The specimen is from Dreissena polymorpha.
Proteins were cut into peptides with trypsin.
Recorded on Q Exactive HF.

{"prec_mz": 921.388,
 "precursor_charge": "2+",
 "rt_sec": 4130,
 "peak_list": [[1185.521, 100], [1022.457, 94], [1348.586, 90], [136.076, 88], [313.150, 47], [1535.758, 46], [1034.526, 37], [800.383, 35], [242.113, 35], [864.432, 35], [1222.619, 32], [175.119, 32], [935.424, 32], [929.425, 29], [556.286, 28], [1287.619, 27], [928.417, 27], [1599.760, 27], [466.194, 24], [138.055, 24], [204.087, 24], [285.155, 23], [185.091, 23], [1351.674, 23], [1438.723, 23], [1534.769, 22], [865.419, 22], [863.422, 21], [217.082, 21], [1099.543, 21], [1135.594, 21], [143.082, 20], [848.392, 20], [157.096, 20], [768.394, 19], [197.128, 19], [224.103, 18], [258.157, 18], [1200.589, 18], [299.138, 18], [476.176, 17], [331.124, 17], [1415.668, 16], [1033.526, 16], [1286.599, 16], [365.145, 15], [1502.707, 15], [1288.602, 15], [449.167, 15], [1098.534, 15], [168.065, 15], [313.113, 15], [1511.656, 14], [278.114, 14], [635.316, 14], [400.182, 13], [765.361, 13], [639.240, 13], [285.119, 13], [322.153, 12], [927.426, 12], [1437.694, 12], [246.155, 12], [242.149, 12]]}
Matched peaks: y1 = 175.12 | y2 = 246.16 | y4 = 556.29 | y6 = 848.39 | y7 = 935.42 | y8 = 1022.46 | y9 = 1185.52 | y10 = 1348.59 | y11 = 1511.66 | b2 = 217.08 | b4 = 331.12 | b4-H2O = 313.11 | b5-H2O = 476.18 | b6-H2O = 639.24 | int GGY = 278.11 | Imm-Y = 136.08
Candidate: TDGGYYYSSYEFYAR
Certainty: 99%
Chemical formula: C86H108N18O28
Calculated monoisotopic mass: 1840.7580 Da
Matched intensity: 37%
Bonds covered: 10 of 14
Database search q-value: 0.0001
Order taken from the database: T1-D2, Y10-E11, F12-Y13